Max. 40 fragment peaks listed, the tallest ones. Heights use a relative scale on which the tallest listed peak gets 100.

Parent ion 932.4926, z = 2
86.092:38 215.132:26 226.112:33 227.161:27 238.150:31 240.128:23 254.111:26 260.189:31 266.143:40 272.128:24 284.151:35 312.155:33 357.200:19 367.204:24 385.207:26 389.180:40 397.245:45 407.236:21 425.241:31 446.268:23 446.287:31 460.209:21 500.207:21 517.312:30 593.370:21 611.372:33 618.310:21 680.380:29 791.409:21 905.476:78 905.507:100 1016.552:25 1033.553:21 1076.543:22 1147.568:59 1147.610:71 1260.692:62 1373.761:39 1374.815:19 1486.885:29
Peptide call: (ac)-M(ox)STLLINQPQYAWLK - very high, 99%
Calculated mass: 1862.9601 Da
Precursor error: +5.7 ppm
Share of listed intensity explained: 31%
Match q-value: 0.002
Source protein: Alpha-aminoadipic semialdehyde dehydrogenase (ALDH7A1, P49419)
Protein positions: 29-43
Species: Homo sapiens
Interpreted peaks:
86.092 38 unknown
215.132 26 unknown
226.112 33 unknown
227.161 27 unknown
238.150 31 unknown
240.128 23 unknown
254.111 26 unknown
260.189 31 unknown
266.143 40 unknown
272.128 24 unknown
284.151 35 unknown
312.155 33 unknown
357.200 19 unknown
367.204 24 unknown
385.207 26 unknown
389.180 40 internal PQY
397.245 45 unknown
407.236 21 unknown
425.241 31 unknown
446.268 23 y3
446.287 31 unknown
460.209 21 unknown
500.207 21 unknown
517.312 30 y4
593.370 21 unknown
611.372 33 unknown
618.310 21 unknown
680.380 29 y5
791.409 21 y6-NH3
905.476 78 y7
905.507 100 unknown
1016.552 25 unknown
1033.553 21 y8
1076.543 22 unknown
1147.568 59 unknown
1147.610 71 y9
1260.692 62 y10
1373.761 39 y11
1374.815 19 unknown
1486.885 29 unknown

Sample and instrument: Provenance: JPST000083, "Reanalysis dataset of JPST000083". Species sampled: Homo sapiens. Sample conditions: strain: 414C2 induced pluripotent stem cell line; material: cells. Protein digestion was performed with trypsin. MS used: TripleTOF 5600.